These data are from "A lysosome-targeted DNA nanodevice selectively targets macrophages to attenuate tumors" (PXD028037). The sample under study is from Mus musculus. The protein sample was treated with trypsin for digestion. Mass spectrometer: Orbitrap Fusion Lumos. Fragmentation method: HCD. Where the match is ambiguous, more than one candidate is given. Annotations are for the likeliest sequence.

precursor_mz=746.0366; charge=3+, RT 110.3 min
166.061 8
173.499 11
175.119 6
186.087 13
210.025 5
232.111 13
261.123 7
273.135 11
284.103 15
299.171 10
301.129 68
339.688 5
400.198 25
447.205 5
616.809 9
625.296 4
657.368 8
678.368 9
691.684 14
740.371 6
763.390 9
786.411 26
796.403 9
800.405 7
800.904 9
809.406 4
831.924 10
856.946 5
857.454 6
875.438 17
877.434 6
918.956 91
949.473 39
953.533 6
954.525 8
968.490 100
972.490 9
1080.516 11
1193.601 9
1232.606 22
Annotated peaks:
y1: 175.119
a2: 273.135
b2: 301.129
y5^2: 339.688
b3: 400.198
y5: 678.368
y19^3: 691.684
y14^2: 796.403
y15^2: 831.924
y16^2: 875.438
y17^2: 918.956
y18^2: 968.490
Peptide: YHVSSAAQAGC[Carbamidomethyl]VVLDEAFRR - probable
Molecular formula: C96H150N30O30S
Precursor mass error: +1.1 ppm
Share of listed intensity explained: 56%
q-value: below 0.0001
Protein match: Beta-hexosaminidase subunit alpha (Hexa, P29416)
Position in protein: 48-67
Precursor neutral mass: 2235.088 Da
Order not fixed by the main ion series: A7-D15, E16-R19
Likely also present: GQILMPNIGYGSNK (2+, m/z 746.39): b2 186.087, b3 299.171, y6 625.296, y9 949.473, y10 1080.516, y11 1193.601